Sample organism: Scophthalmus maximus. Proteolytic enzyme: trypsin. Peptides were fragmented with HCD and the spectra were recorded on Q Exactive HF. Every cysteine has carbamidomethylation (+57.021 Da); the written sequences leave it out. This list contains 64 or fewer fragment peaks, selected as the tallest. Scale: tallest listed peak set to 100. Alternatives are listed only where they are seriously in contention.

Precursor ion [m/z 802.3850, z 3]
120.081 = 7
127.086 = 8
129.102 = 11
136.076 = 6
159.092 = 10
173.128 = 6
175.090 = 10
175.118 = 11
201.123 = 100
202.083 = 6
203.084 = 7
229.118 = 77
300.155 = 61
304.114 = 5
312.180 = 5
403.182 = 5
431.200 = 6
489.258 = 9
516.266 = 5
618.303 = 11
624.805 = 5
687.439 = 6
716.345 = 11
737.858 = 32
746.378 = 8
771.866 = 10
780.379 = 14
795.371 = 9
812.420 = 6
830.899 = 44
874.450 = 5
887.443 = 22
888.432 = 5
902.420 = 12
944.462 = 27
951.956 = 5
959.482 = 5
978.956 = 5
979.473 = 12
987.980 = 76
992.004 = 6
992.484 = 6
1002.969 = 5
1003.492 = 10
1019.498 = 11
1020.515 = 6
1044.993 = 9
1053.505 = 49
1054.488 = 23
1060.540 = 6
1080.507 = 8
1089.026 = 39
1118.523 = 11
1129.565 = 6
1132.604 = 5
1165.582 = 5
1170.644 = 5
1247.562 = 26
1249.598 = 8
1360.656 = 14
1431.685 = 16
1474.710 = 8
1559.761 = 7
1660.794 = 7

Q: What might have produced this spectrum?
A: DLAMSNLTQAIEDEQKEQWR
Assignment confidence: confident

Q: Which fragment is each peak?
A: 175.118: y1, 489.258: y3, 618.303: y4, 874.450: y6, 1003.492: y7, 1118.523: y8, 1247.562: y9, 1360.656: y10, 1431.685: y11, 716.345: y11^2, 1559.761: y12, 780.379: y12^2, 1660.794: y13, 830.899: y13^2, 887.443: y14^2, 944.462: y15^2, 987.980: y16^2, 1053.505: y17^2, 1089.026: y18^2, 229.118: b2, 300.155: b3, 431.200: b4, 771.866: y12-17^2, 979.473: y16-17^2, 1044.993: y17-17^2, 1080.507: y18-17^2, 201.123: a2, 175.090: internal AM-28, 202.083: internal SN, 203.084: internal AM, 159.092: Imm-W

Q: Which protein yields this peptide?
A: ATP synthase subunit b (atp5pb, A0A8D3B9J4), residues 132 to 151 (shared; other genes: 2).

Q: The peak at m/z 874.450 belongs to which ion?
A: m/z 874.450 is assigned as y6, that is, the last 6 residues (QKEQWR), charge 1+.

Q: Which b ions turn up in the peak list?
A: b2, b3 and b4.